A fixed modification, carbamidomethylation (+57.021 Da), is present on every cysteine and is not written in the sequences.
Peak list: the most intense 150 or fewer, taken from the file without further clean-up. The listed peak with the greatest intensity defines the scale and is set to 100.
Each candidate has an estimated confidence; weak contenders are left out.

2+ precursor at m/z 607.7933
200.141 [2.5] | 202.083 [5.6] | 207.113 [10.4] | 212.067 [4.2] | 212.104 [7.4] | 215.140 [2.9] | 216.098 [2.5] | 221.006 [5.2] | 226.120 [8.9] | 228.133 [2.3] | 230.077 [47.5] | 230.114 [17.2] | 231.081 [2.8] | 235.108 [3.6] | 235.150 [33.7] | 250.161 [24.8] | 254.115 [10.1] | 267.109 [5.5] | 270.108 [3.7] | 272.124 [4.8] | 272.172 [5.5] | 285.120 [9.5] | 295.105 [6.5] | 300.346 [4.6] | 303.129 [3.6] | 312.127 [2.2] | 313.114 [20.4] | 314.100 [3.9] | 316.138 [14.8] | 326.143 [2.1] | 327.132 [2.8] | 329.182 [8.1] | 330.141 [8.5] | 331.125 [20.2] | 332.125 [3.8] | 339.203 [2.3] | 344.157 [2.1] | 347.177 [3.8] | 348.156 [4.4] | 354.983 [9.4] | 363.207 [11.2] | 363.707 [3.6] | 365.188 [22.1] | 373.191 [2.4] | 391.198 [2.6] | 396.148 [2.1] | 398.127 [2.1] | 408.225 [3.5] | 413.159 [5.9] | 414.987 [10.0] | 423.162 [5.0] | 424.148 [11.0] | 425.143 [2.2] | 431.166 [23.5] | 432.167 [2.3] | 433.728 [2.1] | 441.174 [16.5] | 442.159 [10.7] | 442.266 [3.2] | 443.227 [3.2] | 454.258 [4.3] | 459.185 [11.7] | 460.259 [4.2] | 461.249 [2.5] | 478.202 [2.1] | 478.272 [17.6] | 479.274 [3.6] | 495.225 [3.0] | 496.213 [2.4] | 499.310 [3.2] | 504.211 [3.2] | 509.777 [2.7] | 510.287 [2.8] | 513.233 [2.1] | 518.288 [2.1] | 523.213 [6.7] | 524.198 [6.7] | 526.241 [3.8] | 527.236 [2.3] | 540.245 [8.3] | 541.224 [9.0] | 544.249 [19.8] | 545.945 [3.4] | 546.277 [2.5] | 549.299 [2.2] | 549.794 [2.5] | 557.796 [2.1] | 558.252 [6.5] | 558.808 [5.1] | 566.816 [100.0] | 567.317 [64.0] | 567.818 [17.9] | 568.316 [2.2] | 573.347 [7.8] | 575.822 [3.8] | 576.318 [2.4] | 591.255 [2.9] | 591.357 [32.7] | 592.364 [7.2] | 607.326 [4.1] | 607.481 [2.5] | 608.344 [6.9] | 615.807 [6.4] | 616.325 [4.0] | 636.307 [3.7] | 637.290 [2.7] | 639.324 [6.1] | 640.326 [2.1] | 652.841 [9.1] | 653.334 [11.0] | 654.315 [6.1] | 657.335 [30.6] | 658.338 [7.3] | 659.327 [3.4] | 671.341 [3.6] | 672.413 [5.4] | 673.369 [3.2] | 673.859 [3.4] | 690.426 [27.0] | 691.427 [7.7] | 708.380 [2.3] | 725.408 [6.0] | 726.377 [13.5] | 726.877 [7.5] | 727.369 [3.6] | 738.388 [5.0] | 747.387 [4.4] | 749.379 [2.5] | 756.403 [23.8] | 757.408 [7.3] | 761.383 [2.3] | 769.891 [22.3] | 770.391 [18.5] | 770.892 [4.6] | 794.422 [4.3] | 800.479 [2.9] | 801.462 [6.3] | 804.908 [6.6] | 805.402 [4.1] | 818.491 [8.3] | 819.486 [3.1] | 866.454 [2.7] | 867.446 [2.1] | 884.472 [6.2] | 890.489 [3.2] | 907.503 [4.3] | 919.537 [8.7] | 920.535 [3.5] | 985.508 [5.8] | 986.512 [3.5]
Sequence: none found
Precursor neutral mass: 1213.572 Da

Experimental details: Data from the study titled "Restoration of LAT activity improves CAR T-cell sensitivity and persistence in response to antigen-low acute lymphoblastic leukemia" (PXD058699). Biological source: Homo sapiens. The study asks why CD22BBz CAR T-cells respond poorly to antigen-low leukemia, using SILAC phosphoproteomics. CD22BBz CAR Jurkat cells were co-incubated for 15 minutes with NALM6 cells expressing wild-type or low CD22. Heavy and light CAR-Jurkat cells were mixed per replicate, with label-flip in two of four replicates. Protease: trypsin. The spectra come from Q Exactive HF-X, and fragmentation was by HCD.